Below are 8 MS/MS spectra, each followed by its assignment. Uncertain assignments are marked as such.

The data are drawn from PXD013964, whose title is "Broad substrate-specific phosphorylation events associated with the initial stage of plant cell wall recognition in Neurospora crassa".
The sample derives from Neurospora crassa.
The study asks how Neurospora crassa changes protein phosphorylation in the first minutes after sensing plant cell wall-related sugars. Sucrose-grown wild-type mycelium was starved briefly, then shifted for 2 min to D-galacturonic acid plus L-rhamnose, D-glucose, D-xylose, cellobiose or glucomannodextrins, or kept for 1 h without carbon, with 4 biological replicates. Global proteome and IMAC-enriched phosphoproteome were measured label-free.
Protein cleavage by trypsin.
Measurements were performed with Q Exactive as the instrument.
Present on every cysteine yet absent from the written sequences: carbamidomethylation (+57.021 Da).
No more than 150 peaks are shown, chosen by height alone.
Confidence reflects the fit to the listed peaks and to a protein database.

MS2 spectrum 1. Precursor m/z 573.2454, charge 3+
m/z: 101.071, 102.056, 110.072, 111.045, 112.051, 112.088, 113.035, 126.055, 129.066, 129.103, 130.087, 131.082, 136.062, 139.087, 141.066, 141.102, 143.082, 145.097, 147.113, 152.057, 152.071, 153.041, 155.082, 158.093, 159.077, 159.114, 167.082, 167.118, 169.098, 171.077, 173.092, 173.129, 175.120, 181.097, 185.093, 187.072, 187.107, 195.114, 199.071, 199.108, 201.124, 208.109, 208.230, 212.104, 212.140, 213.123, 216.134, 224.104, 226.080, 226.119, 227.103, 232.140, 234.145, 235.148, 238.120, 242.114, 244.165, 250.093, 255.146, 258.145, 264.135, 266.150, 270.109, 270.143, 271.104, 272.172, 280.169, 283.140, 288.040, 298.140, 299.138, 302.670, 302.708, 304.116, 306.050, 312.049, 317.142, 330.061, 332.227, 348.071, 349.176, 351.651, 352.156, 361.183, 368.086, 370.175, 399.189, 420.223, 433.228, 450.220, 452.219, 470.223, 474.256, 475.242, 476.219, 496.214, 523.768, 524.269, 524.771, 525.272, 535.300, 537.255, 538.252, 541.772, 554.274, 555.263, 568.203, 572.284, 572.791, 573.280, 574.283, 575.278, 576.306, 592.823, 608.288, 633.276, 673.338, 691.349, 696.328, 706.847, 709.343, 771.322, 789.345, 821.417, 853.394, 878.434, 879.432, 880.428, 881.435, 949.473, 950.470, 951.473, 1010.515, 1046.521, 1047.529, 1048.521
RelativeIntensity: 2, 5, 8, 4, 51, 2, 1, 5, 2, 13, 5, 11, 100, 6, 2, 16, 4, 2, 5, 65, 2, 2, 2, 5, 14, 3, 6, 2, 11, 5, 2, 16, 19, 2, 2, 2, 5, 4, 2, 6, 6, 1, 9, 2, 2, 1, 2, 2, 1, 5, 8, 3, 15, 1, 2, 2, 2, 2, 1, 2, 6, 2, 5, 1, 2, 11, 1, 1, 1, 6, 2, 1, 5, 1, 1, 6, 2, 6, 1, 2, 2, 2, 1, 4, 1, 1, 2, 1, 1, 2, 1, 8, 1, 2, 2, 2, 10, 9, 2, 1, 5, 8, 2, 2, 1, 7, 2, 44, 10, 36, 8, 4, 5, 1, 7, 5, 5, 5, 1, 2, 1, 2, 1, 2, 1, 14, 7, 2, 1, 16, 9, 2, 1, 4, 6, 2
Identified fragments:
- 147.113: y1
- 234.145: y2
- 349.176: y3
- 450.220: y4
- 537.255: y5
- 608.288: y6
- 709.343: y7
- 853.394: y9
- 201.124: b2
- 568.203: b5
- 129.103: y1-18
- 130.087: y1-17
- 216.134: y2-18
- 270.143: b3-98
- 399.189: b4-98
- 470.223: b5-98
- 696.328: b7-98
- 173.129: a2
- 102.056: imm. E
- 235.148: y2 iso1
Top hit: TVS[Phospho]EAPEAGSTASTDSK
Estimated confidence: probable
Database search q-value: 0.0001
Neutral mass: 1716.714 Da
Order taken from the database: T1-V2, S3-A5, P6-A8, G9-S10

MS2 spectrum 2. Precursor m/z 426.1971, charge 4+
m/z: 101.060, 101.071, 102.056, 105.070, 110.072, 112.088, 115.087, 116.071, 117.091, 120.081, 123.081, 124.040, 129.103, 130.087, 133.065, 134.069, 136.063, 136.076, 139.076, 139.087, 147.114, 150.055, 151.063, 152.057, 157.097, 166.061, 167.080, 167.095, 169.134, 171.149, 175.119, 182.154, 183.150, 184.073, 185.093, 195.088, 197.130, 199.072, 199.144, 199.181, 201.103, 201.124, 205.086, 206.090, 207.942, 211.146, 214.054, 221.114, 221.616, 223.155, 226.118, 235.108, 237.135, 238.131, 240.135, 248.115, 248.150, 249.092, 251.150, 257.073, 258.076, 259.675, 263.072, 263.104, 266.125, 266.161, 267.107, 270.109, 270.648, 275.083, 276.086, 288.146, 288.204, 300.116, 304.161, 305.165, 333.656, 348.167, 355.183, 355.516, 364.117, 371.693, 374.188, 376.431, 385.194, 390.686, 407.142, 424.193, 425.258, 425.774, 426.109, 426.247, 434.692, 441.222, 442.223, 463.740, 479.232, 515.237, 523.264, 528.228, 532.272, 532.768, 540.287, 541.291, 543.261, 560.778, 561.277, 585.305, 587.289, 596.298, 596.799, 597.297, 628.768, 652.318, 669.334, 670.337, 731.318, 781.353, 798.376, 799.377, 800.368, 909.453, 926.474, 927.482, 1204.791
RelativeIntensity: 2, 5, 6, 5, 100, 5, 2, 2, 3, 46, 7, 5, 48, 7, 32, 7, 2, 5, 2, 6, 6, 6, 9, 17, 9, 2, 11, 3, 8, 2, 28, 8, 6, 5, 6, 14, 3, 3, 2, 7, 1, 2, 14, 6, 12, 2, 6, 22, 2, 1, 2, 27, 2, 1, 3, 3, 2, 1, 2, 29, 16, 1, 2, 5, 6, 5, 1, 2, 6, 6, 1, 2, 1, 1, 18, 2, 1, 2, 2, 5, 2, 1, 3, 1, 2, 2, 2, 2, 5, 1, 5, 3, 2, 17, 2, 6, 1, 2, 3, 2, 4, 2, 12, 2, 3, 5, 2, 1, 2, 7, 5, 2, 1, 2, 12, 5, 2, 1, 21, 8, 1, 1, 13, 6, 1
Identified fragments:
- 175.119: y1
- 304.161: y2
- 441.222: y3
- 221.114: y3(2+)
- 540.287: y4
- 270.648: y4(2+)
- 669.334: y5
- 798.376: y6
- 926.474: y7
- 463.740: y7(2+)
- 532.272: y8(2+)
- 355.183: y8(3+)
- 560.778: y9(2+)
- 374.188: y9(3+)
- 596.298: y10(2+)
- 249.092: b2
- 364.117: b3
- 424.193: y3-17
- 523.264: y4-17
- 781.353: y6-17
- 390.686: y6-18(2+)
- 909.453: y7-17
- 587.289: y10-18(2+)
- 185.093: b2-64
- 167.095: internal-GH-28
- 195.088: internal-GH
- 235.108: internal-DF-28
- 237.135: internal-VH
- 263.072: internal-M[Oxidation]D
- 263.104: internal-DF
- 266.125: internal-AGH
- 266.161: internal-HK
- 267.107: internal-HE
- 102.056: imm. E
- 110.072: imm. H
- 112.088: imm. R-17
- 120.081: imm. F
- 221.616: y3(2+) iso1
- 305.165: y2 iso1
- 442.223: y3 iso1
- 541.291: y4 iso1
- 561.277: y9(2+) iso1
- 596.799: y10(2+) iso1
- 597.297: y10(2+) iso2
- 670.337: y5 iso1
- 799.377: y6 iso1
- 927.482: y7 iso1
Top hit: TM[Oxidation]DFAGHKEEVHER
Estimated confidence: secure
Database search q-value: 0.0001
Neutral mass: 1700.759 Da
Order taken from the database: T1-M2

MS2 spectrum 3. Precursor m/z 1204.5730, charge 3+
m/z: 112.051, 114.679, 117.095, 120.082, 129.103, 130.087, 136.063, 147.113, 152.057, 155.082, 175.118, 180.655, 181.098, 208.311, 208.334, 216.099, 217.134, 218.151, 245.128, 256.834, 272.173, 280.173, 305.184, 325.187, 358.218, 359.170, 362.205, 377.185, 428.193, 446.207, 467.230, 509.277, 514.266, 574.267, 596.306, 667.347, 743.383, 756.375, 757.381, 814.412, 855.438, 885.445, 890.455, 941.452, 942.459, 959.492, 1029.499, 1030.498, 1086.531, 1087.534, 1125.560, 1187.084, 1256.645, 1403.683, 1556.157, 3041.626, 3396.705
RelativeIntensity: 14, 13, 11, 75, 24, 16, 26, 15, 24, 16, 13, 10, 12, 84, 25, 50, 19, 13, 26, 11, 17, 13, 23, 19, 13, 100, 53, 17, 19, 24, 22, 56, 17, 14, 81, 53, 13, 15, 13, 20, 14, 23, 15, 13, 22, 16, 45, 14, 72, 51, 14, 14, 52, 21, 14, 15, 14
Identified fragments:
- 147.113: y1
- 218.151: y2
- 305.184: y3
- 362.205: y4
- 509.277: y5
- 596.306: y6
- 667.347: y7
- 814.412: y8
- 885.445: y9
- 942.459: y10
- 1029.499: y11
- 1086.531: y12
- 1256.645: y14
- 1403.683: y15
- 216.099: b2
- 574.267: b5
- 129.103: y1-18
- 130.087: y1-17
- 756.375: b7-18
- 155.082: internal-PG
- 217.134: internal-PF-28
- 245.128: internal-PF
- 325.187: internal-PGGL
- 359.170: internal-NPF
- 377.185: internal-AFAS
- 446.207: internal-PFNS
- 120.082: imm. F
- 757.381: b7-18 iso1
- 1030.498: y11 iso1
- 1087.534: y12 iso1
Top hit: TNPFNSITT[Phospho]PGGLVSPTAGASSAFGLGSGAFASFGSAK
Estimated confidence: outside chance
Could also be: TNPFNSITTPGGLVS[Phospho]PTAGASSAFGLGSGAFASFGSAK [outside chance]; TNPFNS[Phospho]ITTPGGLVSPTAGASSAFGLGSGAFASFGSAK [outside chance]; TNPFNSIT[Phospho]TPGGLVSPTAGASSAFGLGSGAFASFGSAK [outside chance]
Positional isomers that this scan does not fully resolve.
Neutral mass: 3610.697 Da

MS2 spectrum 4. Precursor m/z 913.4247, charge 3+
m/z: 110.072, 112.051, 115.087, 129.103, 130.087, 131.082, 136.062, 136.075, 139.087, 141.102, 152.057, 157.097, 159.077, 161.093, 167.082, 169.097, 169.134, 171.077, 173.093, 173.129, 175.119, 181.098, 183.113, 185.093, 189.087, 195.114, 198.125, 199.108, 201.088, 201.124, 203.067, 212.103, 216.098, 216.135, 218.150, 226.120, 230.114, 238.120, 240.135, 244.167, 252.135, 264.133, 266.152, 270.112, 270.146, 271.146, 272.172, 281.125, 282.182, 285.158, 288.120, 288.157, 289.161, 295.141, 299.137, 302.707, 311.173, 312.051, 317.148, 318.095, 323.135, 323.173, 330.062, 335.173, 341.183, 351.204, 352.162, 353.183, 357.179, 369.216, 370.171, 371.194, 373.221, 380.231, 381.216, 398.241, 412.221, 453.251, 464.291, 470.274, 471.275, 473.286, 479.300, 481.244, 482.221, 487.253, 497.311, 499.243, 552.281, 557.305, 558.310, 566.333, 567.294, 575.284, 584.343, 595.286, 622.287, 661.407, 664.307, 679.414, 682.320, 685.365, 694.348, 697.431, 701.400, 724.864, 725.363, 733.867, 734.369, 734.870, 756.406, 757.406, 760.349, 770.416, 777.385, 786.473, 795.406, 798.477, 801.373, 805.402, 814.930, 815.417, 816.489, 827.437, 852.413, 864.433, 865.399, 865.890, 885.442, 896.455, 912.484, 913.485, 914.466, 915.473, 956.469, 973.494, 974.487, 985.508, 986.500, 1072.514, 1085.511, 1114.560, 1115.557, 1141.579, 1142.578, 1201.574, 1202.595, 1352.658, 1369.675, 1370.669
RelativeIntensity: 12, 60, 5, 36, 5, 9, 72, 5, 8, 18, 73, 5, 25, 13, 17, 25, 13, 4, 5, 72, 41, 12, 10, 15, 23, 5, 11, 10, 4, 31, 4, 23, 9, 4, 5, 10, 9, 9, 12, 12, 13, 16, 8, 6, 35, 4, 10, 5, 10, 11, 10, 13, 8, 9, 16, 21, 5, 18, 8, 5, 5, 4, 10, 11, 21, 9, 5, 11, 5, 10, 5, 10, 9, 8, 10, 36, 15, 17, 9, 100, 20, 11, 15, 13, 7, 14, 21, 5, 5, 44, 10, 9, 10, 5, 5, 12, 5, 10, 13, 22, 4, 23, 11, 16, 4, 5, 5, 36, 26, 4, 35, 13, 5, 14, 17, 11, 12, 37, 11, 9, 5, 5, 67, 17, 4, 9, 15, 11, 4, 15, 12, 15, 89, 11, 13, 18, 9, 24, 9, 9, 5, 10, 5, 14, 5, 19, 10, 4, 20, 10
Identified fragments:
- 175.119: y1
- 373.221: y3
- 470.274: y4
- 557.305: y5
- 685.365: y6
- 756.406: y7
- 827.437: y8
- 985.508: y10
- 1114.560: y11
- 1201.574: y12
- 1369.675: y14
- 733.867: y15(2+)
- 777.385: y16(2+)
- 201.124: b2
- 288.157: b3
- 453.251: y4-17
- 896.455: y9-18
- 1352.658: y14-17
- 724.864: y15-18(2+)
- 183.113: b2-18
- 270.146: b3-18
- 341.183: b4-18
- 412.221: b5-18
- 173.129: a2
- 212.103: internal-SAA-18
- 230.114: internal-SAA
- 266.152: internal-PPA
- 288.120: internal-AES
- 353.183: internal-SPPA
- 471.275: y4 iso1
- 558.310: y5 iso1
- 725.363: y15-18(2+) iso1
- 734.369: y15(2+) iso1
- 734.870: y15(2+) iso2
- 757.406: y7 iso1
- 1115.557: y11 iso1
- 1370.669: y14 iso1
Top hit: SISAAS[Phospho]AESSTISPPASEASAAQSPPTR
Estimated confidence: uncertain
Could also be: SISAASAES[Phospho]STISPPASEASAAQSPPTR [outside chance]; SISAASAESS[Phospho]TISPPASEASAAQSPPTR [outside chance]; SISAASAESST[Phospho]ISPPASEASAAQSPPTR [outside chance]
Positional isomers that this scan does not fully resolve.
Neutral mass: 2737.252 Da

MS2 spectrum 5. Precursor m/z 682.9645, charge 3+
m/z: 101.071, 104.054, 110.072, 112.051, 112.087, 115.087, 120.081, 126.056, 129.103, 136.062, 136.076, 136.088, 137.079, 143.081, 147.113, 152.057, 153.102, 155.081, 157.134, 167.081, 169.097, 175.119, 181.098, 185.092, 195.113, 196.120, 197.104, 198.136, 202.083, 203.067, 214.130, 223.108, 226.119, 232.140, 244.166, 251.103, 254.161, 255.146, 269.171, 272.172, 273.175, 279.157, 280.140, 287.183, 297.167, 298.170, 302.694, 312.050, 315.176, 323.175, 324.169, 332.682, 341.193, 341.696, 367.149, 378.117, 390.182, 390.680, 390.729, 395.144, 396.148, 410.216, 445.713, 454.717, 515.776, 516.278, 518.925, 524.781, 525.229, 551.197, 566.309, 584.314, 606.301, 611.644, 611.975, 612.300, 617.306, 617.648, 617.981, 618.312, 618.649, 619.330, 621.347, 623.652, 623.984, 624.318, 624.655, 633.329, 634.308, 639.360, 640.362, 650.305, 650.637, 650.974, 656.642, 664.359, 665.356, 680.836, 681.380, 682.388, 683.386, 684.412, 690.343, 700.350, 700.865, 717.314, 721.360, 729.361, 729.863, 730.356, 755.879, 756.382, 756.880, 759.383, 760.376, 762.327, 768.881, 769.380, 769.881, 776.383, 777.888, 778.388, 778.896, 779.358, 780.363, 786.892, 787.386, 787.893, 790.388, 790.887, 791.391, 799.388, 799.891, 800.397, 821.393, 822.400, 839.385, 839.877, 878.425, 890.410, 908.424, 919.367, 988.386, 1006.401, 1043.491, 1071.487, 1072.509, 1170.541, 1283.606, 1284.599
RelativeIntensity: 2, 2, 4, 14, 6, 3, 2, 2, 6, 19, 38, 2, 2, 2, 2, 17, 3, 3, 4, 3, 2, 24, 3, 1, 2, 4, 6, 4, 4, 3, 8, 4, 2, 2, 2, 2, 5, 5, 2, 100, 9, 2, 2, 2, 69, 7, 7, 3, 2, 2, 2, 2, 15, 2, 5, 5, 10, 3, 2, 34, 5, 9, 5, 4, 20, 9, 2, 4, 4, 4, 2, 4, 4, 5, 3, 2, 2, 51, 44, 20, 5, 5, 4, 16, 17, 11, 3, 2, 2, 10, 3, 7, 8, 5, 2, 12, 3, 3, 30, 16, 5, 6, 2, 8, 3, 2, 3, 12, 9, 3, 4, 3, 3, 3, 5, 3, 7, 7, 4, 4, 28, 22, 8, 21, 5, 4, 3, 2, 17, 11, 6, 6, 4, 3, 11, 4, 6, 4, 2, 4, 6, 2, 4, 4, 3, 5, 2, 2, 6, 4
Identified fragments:
- 175.119: y1
- 272.172: y2
- 779.358: y6
- 390.182: y6(2+)
- 878.425: y7
- 214.130: b2
- 395.144: b3
- 717.314: b7
- 919.367: b9
- 1006.401: b10
- 254.161: y2-18
- 255.146: y2-17
- 341.193: y3-98
- 762.327: y6-17
- 390.729: y7-98(2+)
- 515.776: y9-98(2+)
- 680.836: y13-98(2+)
- 729.361: y14-98(2+)
- 777.888: y15-98(2+)
- 196.120: b2-18
- 197.104: b2-17
- 297.167: b3-98
- 378.117: b3-17
- 619.330: b7-98
- 821.393: b9-98
- 908.424: b10-98
- 988.386: b10-18
- 454.717: b10-98(2+)
- 1071.487: b11-98
- 634.308: b13-98(2+)
- 755.879: b15-98(2+)
- 367.149: a3
- 650.305: prec-98(3+)
- 155.081: internal-PG
- 167.081: internal-PS-18
- 185.092: internal-PS
- 195.113: internal-PP
- 203.067: internal-SD
- 223.108: internal-SY-28
- 226.119: internal-PGA
- 251.103: internal-SY
- 525.229: internal-PPGASD
- 112.087: imm. R-17
- 136.076: imm. Y
- 137.079: imm. Y iso1
- 273.175: y2 iso1
- 298.170: b3-98 iso1
- 390.680: y6(2+) iso1
- 396.148: b3 iso1
- 516.278: y9-98(2+) iso1
- 650.637: prec-98(3+) iso1
- 650.974: prec-98(3+) iso2
- 729.863: y14-98(2+) iso1
- 756.382: b15-98(2+) iso1
- 756.880: b15-98(2+) iso2
- 778.388: y15-98(2+) iso1
- 778.896: y15-98(2+) iso2
- 780.363: y6 iso1
- 822.400: b9-98 iso1
Top hit: GRT[Phospho]PPGASDSYVPSRS[Phospho]PR
Estimated confidence: probable
Neutral mass: 2045.872 Da
Order taken from the database: G1-R2, P4-A7, S8-D9, P13-S16

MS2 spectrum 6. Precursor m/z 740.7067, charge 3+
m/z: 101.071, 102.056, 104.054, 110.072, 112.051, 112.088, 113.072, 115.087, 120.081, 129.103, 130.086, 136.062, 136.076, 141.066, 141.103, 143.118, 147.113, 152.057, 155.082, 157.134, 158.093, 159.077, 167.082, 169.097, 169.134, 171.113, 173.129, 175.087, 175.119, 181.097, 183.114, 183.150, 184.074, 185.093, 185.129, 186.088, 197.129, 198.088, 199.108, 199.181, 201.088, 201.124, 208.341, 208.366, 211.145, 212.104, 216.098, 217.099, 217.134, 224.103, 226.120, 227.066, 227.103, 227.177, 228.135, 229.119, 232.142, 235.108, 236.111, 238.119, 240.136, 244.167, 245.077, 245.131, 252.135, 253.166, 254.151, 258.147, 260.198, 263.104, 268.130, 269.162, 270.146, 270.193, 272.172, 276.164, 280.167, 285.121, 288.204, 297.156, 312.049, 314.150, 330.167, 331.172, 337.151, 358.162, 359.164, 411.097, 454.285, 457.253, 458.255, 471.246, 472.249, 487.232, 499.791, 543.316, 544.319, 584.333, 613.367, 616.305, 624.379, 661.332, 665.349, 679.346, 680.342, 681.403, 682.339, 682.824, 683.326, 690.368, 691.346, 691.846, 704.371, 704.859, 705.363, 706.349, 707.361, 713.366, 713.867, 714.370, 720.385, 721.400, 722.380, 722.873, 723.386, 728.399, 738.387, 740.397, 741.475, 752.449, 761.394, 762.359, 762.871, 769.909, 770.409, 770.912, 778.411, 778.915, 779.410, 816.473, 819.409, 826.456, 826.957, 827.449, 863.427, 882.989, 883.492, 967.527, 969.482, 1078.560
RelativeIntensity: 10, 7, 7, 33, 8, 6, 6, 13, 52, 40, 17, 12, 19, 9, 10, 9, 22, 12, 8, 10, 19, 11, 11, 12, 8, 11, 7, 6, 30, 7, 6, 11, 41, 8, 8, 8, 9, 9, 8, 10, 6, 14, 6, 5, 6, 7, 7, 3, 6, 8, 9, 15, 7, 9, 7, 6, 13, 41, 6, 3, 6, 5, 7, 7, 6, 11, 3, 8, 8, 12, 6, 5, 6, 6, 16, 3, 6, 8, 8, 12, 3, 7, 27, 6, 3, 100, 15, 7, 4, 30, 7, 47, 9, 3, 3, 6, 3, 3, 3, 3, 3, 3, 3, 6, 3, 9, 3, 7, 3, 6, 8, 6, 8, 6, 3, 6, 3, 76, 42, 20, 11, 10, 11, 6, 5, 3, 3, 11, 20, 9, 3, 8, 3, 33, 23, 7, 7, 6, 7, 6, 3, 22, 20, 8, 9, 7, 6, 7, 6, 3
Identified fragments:
- 175.119: y1
- 232.142: y2
- 457.253: y4
- 762.359: y13(2+)
- 245.077: b2
- 358.162: b3
- 471.246: b4
- 584.333: b5
- 158.093: y1-17
- 720.385: y7-98
- 713.366: y13-98(2+)
- 769.909: y14-98(2+)
- 826.456: y15-98(2+)
- 882.989: y16-98(2+)
- 227.066: b2-18
- 102.056: a1
- 330.167: a3
- 706.349: internal-PSTTYR
- 101.071: imm. Q
- 112.088: imm. R-17
- 136.076: imm. Y
- 331.172: a3 iso1
- 359.164: b3 iso1
- 458.255: y4 iso1
- 472.249: b4 iso1
- 713.867: y13-98(2+) iso1
- 714.370: y13-98(2+) iso2
- 770.409: y14-98(2+) iso1
- 770.912: y14-98(2+) iso2
- 826.957: y15-98(2+) iso1
- 883.492: y16-98(2+) iso1
Top hit: [Acetyl]-SDLLILPSTTYRPPS[Phospho]PQGR
Estimated confidence: probable
Neutral mass: 2219.098 Da
Order taken from the database: S1-D2, P7-S15, P16-Q17

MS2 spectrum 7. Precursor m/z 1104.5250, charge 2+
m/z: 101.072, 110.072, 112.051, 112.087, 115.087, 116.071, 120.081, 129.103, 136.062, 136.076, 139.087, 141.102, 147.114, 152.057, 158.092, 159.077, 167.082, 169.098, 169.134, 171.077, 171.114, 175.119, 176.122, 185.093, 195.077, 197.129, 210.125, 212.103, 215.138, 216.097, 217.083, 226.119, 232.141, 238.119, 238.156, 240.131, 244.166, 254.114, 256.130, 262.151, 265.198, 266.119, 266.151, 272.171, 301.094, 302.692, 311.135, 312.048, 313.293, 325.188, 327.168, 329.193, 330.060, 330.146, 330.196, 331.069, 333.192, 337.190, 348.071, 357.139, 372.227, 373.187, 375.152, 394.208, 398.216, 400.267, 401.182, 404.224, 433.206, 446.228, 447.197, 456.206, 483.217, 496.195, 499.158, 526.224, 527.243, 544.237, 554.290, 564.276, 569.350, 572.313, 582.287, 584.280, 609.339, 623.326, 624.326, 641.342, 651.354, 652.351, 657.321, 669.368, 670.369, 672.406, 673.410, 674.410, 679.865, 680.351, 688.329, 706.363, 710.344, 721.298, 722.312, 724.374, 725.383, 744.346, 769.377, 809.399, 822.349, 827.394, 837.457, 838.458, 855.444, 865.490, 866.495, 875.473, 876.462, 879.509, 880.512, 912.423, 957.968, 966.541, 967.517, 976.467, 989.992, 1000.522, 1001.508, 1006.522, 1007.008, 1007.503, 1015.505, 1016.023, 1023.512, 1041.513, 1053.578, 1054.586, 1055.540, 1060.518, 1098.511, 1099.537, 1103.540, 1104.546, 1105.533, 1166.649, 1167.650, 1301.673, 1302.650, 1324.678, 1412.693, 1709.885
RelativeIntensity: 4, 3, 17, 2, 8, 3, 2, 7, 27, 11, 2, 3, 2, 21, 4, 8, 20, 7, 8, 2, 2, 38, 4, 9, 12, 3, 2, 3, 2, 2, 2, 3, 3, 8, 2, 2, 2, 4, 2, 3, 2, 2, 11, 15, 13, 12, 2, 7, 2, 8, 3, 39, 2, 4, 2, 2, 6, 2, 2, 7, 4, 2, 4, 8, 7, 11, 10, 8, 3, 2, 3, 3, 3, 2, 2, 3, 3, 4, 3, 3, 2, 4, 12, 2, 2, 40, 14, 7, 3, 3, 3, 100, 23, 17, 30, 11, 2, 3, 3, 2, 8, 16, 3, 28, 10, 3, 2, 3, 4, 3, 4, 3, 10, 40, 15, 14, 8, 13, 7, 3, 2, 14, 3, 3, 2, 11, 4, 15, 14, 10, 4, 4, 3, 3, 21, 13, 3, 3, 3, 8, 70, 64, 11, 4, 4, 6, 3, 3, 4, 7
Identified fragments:
- 175.119: y1
- 262.151: y2
- 333.192: y3
- 404.224: y4
- 572.313: y6
- 669.368: y7
- 865.490: y9
- 966.541: y10
- 1053.578: y11
- 1166.649: y12
- 1709.885: y18
- 855.444: y18(2+)
- 331.069: b2
- 499.158: b4
- 158.092: y1-17
- 651.354: y7-18
- 652.351: y7-17
- 330.146: b3-98
- 401.182: b4-98
- 1055.540: prec-98(2+)
- 238.119: internal-APS-18
- 256.130: internal-APS
- 266.151: internal-PAP
- 337.190: internal-PPAA
- 544.237: internal-PSSGSQ
- 101.072: imm. Q
- 112.087: imm. R-17
- 136.076: imm. Y
- 176.122: y1 iso1
- 670.369: y7 iso1
- 866.495: y9 iso1
- 1054.586: y11 iso1
- 1167.650: y12 iso1
Top hit: YS[Phospho]PAPSSGSQLSTPVPPAAASR
Estimated confidence: secure
Neutral mass: 2207.035 Da
Order taken from the database: Y1-S2, P3-A4, P5-Q10, P14-V15, P17-A18

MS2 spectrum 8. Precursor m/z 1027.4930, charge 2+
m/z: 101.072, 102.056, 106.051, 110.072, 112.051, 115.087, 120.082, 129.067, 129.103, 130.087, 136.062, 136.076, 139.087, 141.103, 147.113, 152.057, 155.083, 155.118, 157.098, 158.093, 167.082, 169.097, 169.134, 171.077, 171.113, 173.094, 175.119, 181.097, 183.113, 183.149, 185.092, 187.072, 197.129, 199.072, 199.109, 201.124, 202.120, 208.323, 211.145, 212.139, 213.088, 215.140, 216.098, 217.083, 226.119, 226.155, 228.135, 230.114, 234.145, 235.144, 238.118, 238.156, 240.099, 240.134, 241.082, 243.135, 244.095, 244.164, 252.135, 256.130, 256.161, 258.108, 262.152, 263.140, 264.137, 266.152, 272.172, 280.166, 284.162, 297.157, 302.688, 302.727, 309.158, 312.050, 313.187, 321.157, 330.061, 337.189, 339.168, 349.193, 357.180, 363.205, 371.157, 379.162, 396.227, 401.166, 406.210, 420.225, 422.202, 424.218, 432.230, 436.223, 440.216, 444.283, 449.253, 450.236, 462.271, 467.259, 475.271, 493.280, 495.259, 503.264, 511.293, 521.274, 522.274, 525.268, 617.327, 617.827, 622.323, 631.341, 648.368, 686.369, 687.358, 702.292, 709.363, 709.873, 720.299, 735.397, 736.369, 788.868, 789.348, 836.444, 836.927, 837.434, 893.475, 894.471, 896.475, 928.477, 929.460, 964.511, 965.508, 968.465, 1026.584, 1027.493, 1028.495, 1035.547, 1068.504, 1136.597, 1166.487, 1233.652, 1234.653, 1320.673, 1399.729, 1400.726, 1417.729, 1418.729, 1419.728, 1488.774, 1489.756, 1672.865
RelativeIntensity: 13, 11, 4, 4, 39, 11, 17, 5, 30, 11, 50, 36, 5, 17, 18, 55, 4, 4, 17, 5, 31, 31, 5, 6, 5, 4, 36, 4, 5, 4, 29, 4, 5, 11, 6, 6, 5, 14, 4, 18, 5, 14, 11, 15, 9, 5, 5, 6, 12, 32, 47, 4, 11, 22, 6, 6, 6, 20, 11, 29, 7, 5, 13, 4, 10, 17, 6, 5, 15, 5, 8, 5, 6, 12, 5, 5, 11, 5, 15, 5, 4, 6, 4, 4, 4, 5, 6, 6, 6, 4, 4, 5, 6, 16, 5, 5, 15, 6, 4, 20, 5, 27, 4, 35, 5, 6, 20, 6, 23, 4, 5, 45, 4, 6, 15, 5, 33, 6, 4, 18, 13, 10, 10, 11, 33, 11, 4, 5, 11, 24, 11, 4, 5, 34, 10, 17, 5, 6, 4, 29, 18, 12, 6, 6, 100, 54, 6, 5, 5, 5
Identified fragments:
- 175.119: y1
- 262.152: y2
- 462.271: y4
- 648.368: y6
- 735.397: y7
- 836.444: y8
- 893.475: y9
- 964.511: y10
- 1035.547: y11
- 1136.597: y12
- 1233.652: y13
- 617.327: y13(2+)
- 1320.673: y14
- 1417.729: y15
- 709.363: y15(2+)
- 1488.774: y16
- 1672.865: y18
- 836.927: y18(2+)
- 158.093: y1-17
- 631.341: y6-17
- 1399.729: y15-18
- 736.369: y16-17(2+)
- 968.465: y20-17(2+)
- 171.077: b2-98
- 284.162: b3-98
- 1027.493: prec(2+)
- 230.114: internal-AGT
- 238.118: internal-PSA-18
- 256.130: internal-PSA
- 357.180: internal-SPTA
- 440.216: internal-PSAPS
- 525.268: internal-PSPTAA
- 617.827: y13(2+) iso1
- 837.434: y18(2+) iso1
- 894.471: y9 iso1
- 965.508: y10 iso1
- 1234.653: y13 iso1
- 1400.726: y15-18 iso1
- 1418.729: y15 iso1
- 1419.728: y15 iso2
Top hit: TS[Phospho]LPSAPSPTAAGTSSVSLSR
Estimated confidence: favoured
Could also be: T[Phospho]SLPSAPSPTAAGTSSVSLSR [outside chance]
Positional isomers that this scan does not fully resolve.
Neutral mass: 2052.971 Da